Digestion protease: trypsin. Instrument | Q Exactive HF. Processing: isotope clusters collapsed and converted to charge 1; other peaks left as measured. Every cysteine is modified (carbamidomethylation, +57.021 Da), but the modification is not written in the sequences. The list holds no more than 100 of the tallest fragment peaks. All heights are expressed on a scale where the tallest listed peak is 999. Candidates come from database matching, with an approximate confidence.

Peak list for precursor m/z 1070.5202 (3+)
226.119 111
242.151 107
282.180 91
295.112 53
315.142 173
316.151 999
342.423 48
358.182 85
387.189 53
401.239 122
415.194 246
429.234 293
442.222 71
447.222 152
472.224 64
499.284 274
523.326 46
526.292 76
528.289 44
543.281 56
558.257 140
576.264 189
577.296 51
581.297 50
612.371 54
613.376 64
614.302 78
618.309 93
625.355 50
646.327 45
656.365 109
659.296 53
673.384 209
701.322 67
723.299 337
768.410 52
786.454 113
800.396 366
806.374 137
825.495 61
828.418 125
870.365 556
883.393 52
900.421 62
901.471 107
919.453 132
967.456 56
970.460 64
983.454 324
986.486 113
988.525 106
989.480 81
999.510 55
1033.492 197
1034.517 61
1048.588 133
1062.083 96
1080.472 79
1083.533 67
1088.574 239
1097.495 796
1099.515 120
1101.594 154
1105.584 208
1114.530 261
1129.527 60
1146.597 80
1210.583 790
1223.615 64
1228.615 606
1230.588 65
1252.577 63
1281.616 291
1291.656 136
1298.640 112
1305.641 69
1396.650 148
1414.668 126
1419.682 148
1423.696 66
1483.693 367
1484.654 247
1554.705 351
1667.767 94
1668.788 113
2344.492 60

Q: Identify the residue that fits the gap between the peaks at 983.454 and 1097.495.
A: The match is asparagine (N): gap 114.041, residue mass 114.043.

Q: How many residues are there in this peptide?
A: A total of 28 residues.

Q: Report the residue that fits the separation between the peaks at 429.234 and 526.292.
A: The difference is 97.058, which corresponds to proline (P), residue mass 97.053.

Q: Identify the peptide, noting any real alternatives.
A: TVDLPIM[Oxidation]NSLQWQLASDALNLFM[Oxidation]ENEGK
Confidence in the match: 99%
Other candidates: none

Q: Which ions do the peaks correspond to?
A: 242.15 -> internal LQ, 295.11 -> internal FM[Oxidation], 316.15 -> b3, 358.18 -> internal PIM[Oxidation], 387.19 -> internal LASD, 401.24 -> a4, 429.23 -> b4, 447.22 -> y4, 472.22 -> internal PIM[Oxidation]N, 526.29 -> b5, 558.26 -> y5-H2O, 576.26 -> y5, 659.30 -> y6-CH4SO, 723.30 -> y6, 806.37 -> y7-CH4SO, 870.37 -> y7, 919.45 -> y8-CH4SO, 970.46 -> b9-NH3, 983.45 -> y8, 1033.49 -> y9-CH4SO, 1080.47 -> y9-NH3, 1083.53 -> b10-NH3, 1097.50 -> y9, 1210.58 -> y10, 1228.62 -> b11, 1281.62 -> y11, 1396.65 -> y12, 1419.68 -> y13-CH4SO, 1483.69 -> y13, 1554.71 -> y14

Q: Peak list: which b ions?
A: b3, b4, b5 and b11.

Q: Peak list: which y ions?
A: y4, y5, y6, y7, y8, y9, y10, y11, y12, y13 and y14.